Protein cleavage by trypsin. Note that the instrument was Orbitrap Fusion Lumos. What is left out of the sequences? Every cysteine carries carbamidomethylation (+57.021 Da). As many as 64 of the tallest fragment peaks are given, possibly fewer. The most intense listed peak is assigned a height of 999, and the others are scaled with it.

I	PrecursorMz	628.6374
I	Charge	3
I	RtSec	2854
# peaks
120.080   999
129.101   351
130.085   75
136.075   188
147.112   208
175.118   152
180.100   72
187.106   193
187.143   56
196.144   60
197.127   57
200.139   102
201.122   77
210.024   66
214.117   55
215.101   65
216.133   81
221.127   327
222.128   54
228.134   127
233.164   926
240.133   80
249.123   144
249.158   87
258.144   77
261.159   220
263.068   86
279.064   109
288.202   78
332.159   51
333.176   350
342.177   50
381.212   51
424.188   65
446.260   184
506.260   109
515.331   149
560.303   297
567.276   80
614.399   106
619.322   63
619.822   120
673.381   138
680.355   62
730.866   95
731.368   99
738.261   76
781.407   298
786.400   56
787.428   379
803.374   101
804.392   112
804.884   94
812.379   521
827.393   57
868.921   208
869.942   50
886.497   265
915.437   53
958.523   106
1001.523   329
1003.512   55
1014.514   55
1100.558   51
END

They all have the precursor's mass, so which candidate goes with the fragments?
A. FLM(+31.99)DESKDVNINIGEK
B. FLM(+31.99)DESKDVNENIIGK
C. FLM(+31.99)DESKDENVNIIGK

The answer is FLM(+31.99)DESKDVNINIGEK, option A. Matched b and y ions by option: 14 for A, 10 for B and 8 for C.

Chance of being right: 0.90
Peak identities: 120.080 = imm F, 129.101 = y1-H2O, 130.085 = y1-NH3, 147.112 = y1, 187.106 = int(DV-CO), 200.139 = int(NI-CO), 214.117 = int(VN), 215.101 = int(DV), 216.133 = int(SK), 228.134 = int(NI), 233.164 = a2, 258.144 = y2-H2O, 261.159 = b2, 279.064 = int(M(+31.99)D), 333.176 = y3, 342.177 = int(NIN), 424.188 = b3, 446.260 = y4, 560.303 = y5, 673.381 = y6, 730.866 = y13 2+, 731.368 = y13 2+ isotope, 787.428 = y7, 803.374 = y14-H2O 2+, 804.884 = b14 2+, 812.379 = y14 2+, 868.921 = y15 2+, 886.497 = y8, 1001.523 = y9